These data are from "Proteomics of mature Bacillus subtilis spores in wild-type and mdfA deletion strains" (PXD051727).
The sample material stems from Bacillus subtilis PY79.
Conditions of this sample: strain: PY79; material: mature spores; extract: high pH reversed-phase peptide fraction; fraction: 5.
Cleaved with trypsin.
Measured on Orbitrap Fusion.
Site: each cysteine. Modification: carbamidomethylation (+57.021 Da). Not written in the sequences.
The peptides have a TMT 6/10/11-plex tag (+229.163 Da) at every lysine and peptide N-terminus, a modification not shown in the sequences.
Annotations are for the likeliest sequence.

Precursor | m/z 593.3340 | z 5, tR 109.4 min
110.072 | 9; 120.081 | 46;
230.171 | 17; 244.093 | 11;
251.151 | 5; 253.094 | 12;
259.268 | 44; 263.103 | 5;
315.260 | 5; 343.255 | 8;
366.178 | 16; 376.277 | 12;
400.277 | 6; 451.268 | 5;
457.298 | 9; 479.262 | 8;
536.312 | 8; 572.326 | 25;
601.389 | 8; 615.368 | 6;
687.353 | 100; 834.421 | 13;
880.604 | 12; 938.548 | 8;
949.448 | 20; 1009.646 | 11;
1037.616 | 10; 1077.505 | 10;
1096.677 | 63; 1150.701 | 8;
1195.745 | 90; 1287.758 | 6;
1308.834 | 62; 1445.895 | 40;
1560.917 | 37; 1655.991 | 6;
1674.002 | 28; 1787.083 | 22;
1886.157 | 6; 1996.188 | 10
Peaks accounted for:
| m/z | ion |
|---|---|
| 376.28 | y1 |
| 880.60 | y3 |
| 1009.65 | y4 |
| 1096.68 | y5 |
| 1195.75 | y6 |
| 1308.83 | y7 |
| 1445.90 | y8 |
| 1560.92 | y9 |
| 1674.00 | y10 |
| 1787.08 | y11 |
| 1886.16 | y12 |
| 343.26 | b1 |
| 400.28 | b2 |
| 457.30 | b3 |
| 572.33 | b4 |
| 687.35 | b5 |
| 834.42 | b6 |
| 949.45 | b7 |
| 1077.51 | b8 |
| 1655.99 | y10-H2O |
| 1996.19 | y13-H2O |
| 315.26 | a1 |
| 244.09 | internal DQ |
| 251.15 | internal HL |
| 253.09 | internal DH |
| 263.10 | internal DF |
| 366.18 | internal IDH |
| 479.26 | internal IIDH |
| 110.07 | immonium H |
| 120.08 | immonium F |
| 230.17 | tag ion |
Best match: LGGDDFDQVIIDHLVSEFKK [99%]
PTMs: only the fixed ones
Monoisotopic mass: 2961.6420 Da
Mass error: -2.8 ppm
Backbone bonds with an ion: 18 of 19
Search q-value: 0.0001
Protein match: Chaperone protein DnaK (dnaK, P17820)
Organism: Bacillus subtilis
Observed mass: 2961.634 Da